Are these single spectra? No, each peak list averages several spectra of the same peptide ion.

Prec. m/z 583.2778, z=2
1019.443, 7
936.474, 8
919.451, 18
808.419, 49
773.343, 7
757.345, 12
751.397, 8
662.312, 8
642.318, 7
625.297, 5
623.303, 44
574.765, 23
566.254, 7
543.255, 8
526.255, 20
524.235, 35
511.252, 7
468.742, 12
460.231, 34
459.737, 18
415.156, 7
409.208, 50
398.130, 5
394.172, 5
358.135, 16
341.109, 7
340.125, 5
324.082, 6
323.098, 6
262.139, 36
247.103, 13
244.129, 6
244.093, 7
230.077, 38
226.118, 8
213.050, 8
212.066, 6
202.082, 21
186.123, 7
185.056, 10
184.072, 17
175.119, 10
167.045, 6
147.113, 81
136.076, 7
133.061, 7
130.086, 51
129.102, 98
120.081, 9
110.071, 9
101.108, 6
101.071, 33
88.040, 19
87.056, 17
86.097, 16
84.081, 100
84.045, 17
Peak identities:
147.113 y1 +K
262.139 y2 +D
409.208 y3 +F
524.235 y4 +D
623.303 y5 +V
751.397 y6 +K
808.419 y7 +G
936.474 y8 +Q
468.742 y8²⁺
526.255 y9²⁺ +D
230.077 b2 +ND
358.135 b3 +Q
415.156 b4 +G
543.255 b5 +K
642.318 b6 +V
757.345 b7 +D
1019.443 b9 +FD
129.102 y1-H2O
130.086 y1-NH3
244.129 y2-H2O
919.451 y8-NH3
459.737 y8-H2O²⁺
460.231 y8-NH3²⁺
212.066 b2-H2O
213.050 b2-NH3
340.125 b3-H2O
341.109 b3-NH3
398.130 b4-NH3
625.297 b6-NH3
87.056 a1
202.082 a2
574.765 prec-NH3²⁺
186.123 int(GK)
244.093 int(DQ)
84.045 immonium Q-NH3
84.081 immonium K-NH3
88.040 immonium D
101.071 immonium Q
101.108 immonium K
120.081 immonium F
Proposed peptide: NDQGKVDFDK
Certainty: 0.99
Modifications: none
Calculated monoisotopic mass: 1164.5411 Da
Protein match: Asparagine--tRNA ligase (asnS, P0A8M0)
Location: 190-199

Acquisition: Species: Escherichia coli. How were the ions fragmented? By HCD.